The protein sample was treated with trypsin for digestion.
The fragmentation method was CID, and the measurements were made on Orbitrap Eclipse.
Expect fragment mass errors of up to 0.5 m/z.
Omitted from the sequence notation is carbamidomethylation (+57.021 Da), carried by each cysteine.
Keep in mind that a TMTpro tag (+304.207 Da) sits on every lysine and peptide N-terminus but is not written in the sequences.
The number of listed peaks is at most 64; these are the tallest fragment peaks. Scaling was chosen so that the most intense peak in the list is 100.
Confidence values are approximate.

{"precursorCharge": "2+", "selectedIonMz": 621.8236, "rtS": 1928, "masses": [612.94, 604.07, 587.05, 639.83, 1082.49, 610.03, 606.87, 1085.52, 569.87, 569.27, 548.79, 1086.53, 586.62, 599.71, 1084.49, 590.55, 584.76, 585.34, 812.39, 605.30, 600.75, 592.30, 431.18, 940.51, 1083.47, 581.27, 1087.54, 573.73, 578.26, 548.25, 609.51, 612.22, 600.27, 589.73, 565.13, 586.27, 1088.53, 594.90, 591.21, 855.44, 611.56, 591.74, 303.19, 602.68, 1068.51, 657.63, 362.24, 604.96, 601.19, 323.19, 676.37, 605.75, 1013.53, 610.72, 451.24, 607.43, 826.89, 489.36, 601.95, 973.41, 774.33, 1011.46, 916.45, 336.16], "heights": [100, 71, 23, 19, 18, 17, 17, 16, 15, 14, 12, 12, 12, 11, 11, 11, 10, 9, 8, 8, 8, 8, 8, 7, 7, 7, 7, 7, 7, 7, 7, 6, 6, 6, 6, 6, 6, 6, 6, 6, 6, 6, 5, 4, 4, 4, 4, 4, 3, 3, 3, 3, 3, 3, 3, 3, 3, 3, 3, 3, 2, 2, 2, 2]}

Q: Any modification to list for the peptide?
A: No reportable modification.

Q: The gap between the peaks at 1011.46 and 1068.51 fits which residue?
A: The distance between the peaks is 57.05, which fits the residue mass of glycine (G), 57.02.

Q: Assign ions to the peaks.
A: 303.19 (y3); 431.18 (y4); 362.24 (b1); 812.39 (b5); 940.51 (b6); 1011.46 (b7); 1068.51 (b8); 600.27 (y6-NH3); 612.94 (precursor-H2O(2+))

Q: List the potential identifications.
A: GTYGEQAGR
Confidence: very high, 99%

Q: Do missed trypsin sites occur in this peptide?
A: Zero.

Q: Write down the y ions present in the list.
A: y3 and y4.

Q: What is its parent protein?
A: Putative membrane protein (KY5_2179c, A0A291Q6T7), residues 229 to 237.

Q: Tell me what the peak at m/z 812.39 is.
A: Assignment for m/z 812.39: b5, i.e. the first 5 residues (GTYGE), charge 1+.